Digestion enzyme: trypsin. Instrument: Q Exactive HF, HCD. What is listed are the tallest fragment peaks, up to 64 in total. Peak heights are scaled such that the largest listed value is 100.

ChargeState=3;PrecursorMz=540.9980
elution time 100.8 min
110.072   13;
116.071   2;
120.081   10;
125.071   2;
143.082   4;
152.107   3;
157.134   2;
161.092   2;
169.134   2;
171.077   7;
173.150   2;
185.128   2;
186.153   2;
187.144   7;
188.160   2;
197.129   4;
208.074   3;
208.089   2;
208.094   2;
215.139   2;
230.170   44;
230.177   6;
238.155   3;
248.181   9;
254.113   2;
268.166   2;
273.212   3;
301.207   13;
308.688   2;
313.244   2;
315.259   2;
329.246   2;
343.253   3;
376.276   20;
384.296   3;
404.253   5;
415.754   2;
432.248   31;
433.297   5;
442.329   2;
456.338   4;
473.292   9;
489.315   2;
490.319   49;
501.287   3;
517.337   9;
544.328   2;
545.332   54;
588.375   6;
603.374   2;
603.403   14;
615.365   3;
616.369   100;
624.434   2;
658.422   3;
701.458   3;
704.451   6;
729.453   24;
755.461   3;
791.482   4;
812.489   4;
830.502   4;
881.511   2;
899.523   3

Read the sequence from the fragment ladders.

The precursor ion at m/z 540.9980 carries charge 3+, so its neutral mass is 1619.972 Da.

For the y series, read from the C-terminus and start from water plus a proton (19.018):
y1 376.276: +357.258 = K(+229.16)
y2 490.319: +114.043 = N
y3 603.403: +113.084 = L/I
y4 704.451: +101.048 = T
y5 791.482: +87.031 = S
How far from the last y ion to MH+? 829.50 = a stretch of undetermined residues

Series: b; read from: N-terminus; start: a proton (1.007):
b1 301.207: +300.200 = A with the terminal +229.16
b2 432.248: +131.041 = M
b3 545.332: +113.084 = L/I
b4 616.369: +71.037 = A
b5 729.453: +113.084 = L/I
b6 830.502: +101.049 = T

[+229.1629]-AMLALTSTLNK[+229.1629] is the matched peptide, and its calculated mass is 1619.969 Da. The ladders do not distinguish L from I.

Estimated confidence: 0.99
Peak annotations: 157.13: int(LA-CO) | 185.13: int(LA) | 187.14: int(LT-CO) | 197.13: int(LT-H2O) | 215.14: int(LT) | 230.17: tag ion | 273.21: a1 | 301.21: b1 | 376.28: y1 | 404.25: a2 | 432.25: b2 | 473.29: y2-NH3 | 490.32: y2 | 517.34: a3 | 545.33: b3 | 588.38: a4 | 603.40: y3 | 616.37: b4 | 701.46: a5 | 704.45: y4 | 729.45: b5 | 791.48: y5 | 812.49: b6-H2O | 830.50: b6 | 899.52: b7-H2O